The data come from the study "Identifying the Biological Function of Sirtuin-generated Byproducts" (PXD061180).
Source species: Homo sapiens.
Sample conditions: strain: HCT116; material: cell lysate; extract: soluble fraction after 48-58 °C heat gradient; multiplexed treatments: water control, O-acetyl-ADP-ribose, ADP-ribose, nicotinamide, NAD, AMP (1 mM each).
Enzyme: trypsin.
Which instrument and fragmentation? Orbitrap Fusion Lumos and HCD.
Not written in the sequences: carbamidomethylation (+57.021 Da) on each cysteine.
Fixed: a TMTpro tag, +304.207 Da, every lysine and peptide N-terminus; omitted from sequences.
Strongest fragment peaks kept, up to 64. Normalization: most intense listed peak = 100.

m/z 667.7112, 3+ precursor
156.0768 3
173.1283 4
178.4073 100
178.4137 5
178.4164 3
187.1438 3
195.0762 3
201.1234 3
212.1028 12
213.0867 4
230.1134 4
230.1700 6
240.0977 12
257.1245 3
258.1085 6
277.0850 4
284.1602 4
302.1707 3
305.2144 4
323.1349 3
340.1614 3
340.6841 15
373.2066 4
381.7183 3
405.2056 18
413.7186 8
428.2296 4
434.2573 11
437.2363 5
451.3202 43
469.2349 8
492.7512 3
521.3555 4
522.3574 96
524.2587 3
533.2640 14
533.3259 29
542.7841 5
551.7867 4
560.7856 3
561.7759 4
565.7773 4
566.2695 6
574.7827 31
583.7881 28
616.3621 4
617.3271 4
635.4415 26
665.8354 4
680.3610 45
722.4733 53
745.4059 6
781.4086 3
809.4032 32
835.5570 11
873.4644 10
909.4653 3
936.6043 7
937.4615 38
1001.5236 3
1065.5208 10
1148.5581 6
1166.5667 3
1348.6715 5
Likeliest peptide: EVM(+15.99)EQQTLSIAK (confidence 65%); or EVM(+15.99)EQQTISIAK (confidence 35%)
These differ only by I and L, which have the same mass.
Neutral mass: 2000.112 Da
Assigned peaks under the best match:
ion	m/z
y2	522.3574
y4	722.4733
b3	680.3610
y1	451.3202
b5	937.4615
b4	809.4032
b2	533.3259
y3	635.4415
int(QT-18)	212.1028
int(EQ-18)	240.0977
y5	835.5570
b1	434.2573
b5-64	873.4644
b6	1065.5208
y6	936.6043
b4-64	745.4059
int(EQ)	258.1085
b7-18	1148.5581
b9-18	1348.6715
int(TLS-18)	284.1602
int(LS-28)	173.1283
int(QT)	230.1134
b3-64	616.3621
intact tag	305.2144
int(M(+15.99)E)	277.0850
a5	909.4653
b6-64	1001.5236
int(QQ)	257.1245
b7	1166.5667
int(LS)	201.1234
int(TLS)	302.1707
a4	781.4086